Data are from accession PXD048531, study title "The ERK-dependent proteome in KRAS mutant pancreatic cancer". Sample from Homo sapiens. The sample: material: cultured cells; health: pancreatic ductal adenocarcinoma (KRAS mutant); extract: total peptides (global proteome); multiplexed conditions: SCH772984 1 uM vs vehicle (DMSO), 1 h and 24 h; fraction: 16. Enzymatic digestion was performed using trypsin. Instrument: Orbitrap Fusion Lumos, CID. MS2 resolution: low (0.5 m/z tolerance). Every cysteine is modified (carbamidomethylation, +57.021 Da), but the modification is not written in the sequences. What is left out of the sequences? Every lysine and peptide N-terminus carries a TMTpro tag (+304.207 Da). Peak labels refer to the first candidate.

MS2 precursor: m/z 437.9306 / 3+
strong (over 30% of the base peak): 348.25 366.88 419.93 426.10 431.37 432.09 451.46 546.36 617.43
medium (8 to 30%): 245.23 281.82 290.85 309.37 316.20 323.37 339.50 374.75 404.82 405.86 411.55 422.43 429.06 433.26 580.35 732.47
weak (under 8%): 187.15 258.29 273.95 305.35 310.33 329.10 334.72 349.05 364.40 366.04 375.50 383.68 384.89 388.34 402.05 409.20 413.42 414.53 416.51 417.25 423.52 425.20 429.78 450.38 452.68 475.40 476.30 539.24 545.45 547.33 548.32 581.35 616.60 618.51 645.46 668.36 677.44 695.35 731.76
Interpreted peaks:
451.46 → y1
580.35 → y2
290.85 → y2^2
695.35 → y3
348.25 → y3^2
475.40 → b2
546.36 → b3
617.43 → b4
309.37 → b4^2
732.47 → b5
366.88 → b5^2
431.37 → b6^2
677.44 → y3-H2O
374.75 → y4-H2O^2
422.43 → b6-H2O^2
432.09 → p-H2O^3
476.30 → b2 iso1
547.33 → b3 iso1
581.35 → y2 iso1
618.51 → b4 iso1
Best candidate: VAAADEK
ID confidence: good
PTMs: only the fixed ones; Formula: C45[13C]14H100N10[15N]4O18; Theoretical neutral mass: 1310.7691 Da; Error: +0.7 ppm; Intensity explained: 62%; Bond coverage: 5 of 6; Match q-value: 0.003; From protein: Serine/threonine-protein kinase TAO3 (TAOK3, Q9H2K8); Protein positions: 525-531; Taxon: Homo sapiens; Measured neutral mass: 1310.770 Da; Order taken from the database: V1-A2